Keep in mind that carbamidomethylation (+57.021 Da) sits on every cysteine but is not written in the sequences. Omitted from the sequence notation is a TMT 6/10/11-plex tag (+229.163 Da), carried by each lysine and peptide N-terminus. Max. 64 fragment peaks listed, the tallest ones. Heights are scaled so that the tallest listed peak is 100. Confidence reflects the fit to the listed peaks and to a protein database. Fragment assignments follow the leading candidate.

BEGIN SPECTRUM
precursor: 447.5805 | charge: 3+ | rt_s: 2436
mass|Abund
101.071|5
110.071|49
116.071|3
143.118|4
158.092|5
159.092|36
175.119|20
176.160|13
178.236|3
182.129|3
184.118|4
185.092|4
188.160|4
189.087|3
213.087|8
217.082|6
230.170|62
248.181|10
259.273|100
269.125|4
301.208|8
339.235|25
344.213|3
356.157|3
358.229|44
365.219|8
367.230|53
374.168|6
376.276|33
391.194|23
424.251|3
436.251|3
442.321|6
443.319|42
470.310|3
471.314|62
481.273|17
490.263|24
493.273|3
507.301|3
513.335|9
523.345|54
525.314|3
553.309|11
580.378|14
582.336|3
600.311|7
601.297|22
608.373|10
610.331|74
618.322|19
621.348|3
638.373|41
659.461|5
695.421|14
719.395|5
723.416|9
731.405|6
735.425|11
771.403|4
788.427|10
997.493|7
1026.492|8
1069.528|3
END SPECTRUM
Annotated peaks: y1 +R at 175.119; y3 +SE at 391.194; y4 +V at 490.263; y5 +Q at 618.322; y6 +L at 731.405; y7 +G at 788.427; b1 +H at 367.230; b1 2+ at 184.118; b2 +W at 553.309; b3 +G at 610.331; b4 +L at 723.416; y1-NH3 at 158.092; y3-NH3 at 374.168; y5-H2O at 600.311; y5-NH3 at 601.297; y7-NH3 at 771.403; a1 at 339.235; a2 at 525.314; a3 at 582.336; a4 at 695.421; immonium Q at 101.071; immonium H at 110.071; immonium W at 159.092; whole tag at 230.170
Possible identities:
1) HWGLQVSER | 99%
PTMs: only the fixed ones
Calculated mass: 1339.7200 Da
Precursor mass error: -0.2 ppm
Explained intensity: 46%
Backbone bonds with an ion: 7 of 8
Protein's organism: Bacillus subtilis

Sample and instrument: The analysed material came from Bacillus subtilis PY79. The protease here was trypsin. The experiment used Orbitrap Fusion as its mass spectrometer.